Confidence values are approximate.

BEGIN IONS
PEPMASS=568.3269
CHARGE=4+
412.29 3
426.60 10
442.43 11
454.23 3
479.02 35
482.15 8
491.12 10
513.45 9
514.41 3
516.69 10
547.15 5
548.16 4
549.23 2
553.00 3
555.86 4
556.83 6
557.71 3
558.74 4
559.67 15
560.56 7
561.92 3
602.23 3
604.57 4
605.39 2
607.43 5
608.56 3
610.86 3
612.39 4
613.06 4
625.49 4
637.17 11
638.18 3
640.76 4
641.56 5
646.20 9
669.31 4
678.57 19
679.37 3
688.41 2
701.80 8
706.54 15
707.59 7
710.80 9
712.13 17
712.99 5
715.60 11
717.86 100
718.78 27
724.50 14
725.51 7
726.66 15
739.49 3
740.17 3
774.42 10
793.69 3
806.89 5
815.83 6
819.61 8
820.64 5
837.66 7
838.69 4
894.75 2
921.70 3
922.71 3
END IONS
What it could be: {"HTLDASVLPLKDEPLKAPAVR": 0.99}
Modified residues: none
Elemental formula: C102H172N28O30
Calculated monoisotopic mass: 2269.2794 Da
Mass error: -0.4 ppm
Protein: Protein disulfide-isomerase (SELMODRAFT_142613, D8R0G0)
Protein positions: 189-209
Species: Selaginella moellendorffii
Measured neutral mass: 2269.278 Da
Interpreted peaks:
717.86  y13(2+)
479.02  y13(3+)
712.13  y20(3+)
724.50  b7
442.43  y4
516.69  y14(3+)
491.12  y9(2+)
774.42  y14(2+)
426.60  y8(2+)
513.45  y5
646.20  b12(2+)
710.80  b13(2+)
819.61  b8-H2O
725.51  b7 isotope
837.66  b8
820.64  b8-H2O isotope
641.56  y6
838.69  b8 isotope
625.49  b6
514.41  y5 isotope

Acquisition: The specimen is from Selaginella moellendorffii. Protein cleavage by trypsin. Instrument | Orbitrap Fusion Lumos. MS2 resolution: low (0.5 m/z tolerance).